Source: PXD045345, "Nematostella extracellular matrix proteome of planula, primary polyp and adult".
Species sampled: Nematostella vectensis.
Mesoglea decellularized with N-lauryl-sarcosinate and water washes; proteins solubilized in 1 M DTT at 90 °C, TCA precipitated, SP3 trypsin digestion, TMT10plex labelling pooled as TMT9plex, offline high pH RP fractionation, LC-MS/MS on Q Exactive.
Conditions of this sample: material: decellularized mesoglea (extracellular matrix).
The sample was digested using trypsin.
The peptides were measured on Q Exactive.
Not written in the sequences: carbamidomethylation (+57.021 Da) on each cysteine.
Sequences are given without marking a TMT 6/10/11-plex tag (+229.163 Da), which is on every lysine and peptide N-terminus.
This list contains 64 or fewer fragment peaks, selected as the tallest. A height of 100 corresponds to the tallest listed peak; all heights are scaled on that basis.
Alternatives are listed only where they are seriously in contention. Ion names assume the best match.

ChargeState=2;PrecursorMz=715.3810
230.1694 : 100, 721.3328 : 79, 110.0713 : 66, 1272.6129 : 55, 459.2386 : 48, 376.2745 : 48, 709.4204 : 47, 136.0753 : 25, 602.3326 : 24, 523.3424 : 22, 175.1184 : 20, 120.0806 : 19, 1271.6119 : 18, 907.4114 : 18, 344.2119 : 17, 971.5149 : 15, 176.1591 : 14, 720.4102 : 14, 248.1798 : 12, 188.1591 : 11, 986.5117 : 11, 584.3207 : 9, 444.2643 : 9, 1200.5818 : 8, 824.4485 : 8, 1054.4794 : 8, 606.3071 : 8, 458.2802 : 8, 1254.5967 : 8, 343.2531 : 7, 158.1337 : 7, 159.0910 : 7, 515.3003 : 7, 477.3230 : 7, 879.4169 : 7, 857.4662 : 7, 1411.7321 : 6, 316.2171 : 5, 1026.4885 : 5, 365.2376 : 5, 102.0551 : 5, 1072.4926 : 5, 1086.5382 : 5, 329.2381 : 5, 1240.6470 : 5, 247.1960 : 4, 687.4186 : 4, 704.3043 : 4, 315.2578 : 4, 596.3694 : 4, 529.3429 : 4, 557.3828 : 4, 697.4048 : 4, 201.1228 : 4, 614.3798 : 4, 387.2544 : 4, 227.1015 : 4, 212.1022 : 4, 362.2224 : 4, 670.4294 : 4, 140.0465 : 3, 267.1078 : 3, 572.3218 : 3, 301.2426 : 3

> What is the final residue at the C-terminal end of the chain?
It is lysine (K).

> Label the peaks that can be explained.
376.2745 (y1), 523.3424 (y2), 709.4204 (y3), 824.4485 (y4), 971.5149 (y5), 1086.5382 (y6), 344.2119 (b1), 459.2386 (b2), 606.3071 (b3), 721.3328 (b4), 907.4114 (b5), 1054.4794 (b6), 704.3043 (b4-NH3), 316.2171 (a1), 879.4169 (a5), 1026.4885 (a6), 120.0806 (immonium F), 159.0910 (immonium W), 230.1694 (cleaved tag)

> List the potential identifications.
1) NDFDWFK: very high

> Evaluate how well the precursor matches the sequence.
Error in ppm: +2.2 (calculated m/z 715.3794).

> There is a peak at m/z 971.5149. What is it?
The peak at m/z 971.5149 is the ion y5, which here means the last 5 residues (FDWFK), charge 1+.